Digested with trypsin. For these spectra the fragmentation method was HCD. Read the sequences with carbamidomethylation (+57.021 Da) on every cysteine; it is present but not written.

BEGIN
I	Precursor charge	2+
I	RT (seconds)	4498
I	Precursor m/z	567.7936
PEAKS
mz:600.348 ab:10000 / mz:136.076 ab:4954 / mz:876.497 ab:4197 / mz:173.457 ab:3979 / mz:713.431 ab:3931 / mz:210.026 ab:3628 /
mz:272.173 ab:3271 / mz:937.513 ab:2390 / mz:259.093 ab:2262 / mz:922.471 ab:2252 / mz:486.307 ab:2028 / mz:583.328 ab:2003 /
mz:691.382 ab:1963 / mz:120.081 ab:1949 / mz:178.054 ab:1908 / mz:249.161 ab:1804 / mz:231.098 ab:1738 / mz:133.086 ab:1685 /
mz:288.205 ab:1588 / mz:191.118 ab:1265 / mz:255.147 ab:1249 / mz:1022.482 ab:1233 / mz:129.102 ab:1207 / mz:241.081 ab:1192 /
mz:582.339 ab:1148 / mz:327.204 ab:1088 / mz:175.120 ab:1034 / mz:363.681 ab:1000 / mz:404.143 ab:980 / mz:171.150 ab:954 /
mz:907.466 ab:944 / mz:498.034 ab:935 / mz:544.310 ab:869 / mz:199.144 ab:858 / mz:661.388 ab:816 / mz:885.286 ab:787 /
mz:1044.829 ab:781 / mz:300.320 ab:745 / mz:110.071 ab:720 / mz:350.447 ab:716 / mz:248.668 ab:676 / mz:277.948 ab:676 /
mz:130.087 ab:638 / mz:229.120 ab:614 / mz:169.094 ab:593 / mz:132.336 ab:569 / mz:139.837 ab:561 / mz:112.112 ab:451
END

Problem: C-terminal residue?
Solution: Arginine, symbol R.

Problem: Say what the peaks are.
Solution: 175.120 = y1, 272.173 = y2, 486.307 = y4, 600.348 = y5, 713.431 = y6, 876.497 = y7, 259.093 = b2, 255.147 = y2-17, 582.339 = y5-18, 241.081 = b2-18, 404.143 = b3-18, 231.098 = a2, 136.076 = Imm-Y

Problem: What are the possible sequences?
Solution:
#1 EEYINTLPR: secure

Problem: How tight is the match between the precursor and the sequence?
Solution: Theoretical m/z = 567.7931, thus error = +0.8 ppm.